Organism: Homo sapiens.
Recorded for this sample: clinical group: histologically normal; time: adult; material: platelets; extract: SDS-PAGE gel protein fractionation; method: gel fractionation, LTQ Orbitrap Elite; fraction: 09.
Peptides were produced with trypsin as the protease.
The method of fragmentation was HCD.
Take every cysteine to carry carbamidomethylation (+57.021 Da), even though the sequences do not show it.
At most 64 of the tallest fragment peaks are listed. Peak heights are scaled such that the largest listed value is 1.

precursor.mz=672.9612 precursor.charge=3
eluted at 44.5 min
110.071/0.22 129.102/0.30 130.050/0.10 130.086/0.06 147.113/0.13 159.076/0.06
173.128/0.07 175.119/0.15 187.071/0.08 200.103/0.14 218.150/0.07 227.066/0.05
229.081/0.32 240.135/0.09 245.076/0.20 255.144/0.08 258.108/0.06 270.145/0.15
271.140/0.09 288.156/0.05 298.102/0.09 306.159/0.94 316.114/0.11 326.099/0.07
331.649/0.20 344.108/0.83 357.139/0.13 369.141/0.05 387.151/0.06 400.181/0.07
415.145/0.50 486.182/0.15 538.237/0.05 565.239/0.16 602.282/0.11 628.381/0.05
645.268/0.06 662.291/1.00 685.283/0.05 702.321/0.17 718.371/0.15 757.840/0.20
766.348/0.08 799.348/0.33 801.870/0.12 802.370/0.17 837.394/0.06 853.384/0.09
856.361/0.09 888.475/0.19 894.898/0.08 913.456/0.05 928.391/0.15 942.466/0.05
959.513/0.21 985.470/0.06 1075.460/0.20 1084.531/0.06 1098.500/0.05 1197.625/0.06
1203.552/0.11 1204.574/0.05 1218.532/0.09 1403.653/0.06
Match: [+43.0058]-GEDAAQAEKFQHPGSDMR
Certainty: high
Chemical formula: C82H125N27O31S
Calculated mass: 2015.8756 Da
Mass error: -6.8 ppm
Matched intensity: 38%
Backbone bonds with an ion: 5 of 17
Source protein: Caveolae-associated protein 2 (CAVIN2, O95810)
Residues: 2-19
Species: Homo sapiens
Interpreted peaks: 110.071 imm(H), 175.119 y1, 258.108 internal-DAA, 271.140 internal-AAQ, 298.102 internal-EDA-18, 306.159 y2, 316.114 internal-EDA, 331.649 y6^2, 357.139 internal-PGSD, 387.151 internal-EDAA, 400.181 y7^2, 565.239 y5, 645.268 y6-17, 662.291 y6, 799.348 y7, 856.361 b16^2, 1218.532 b11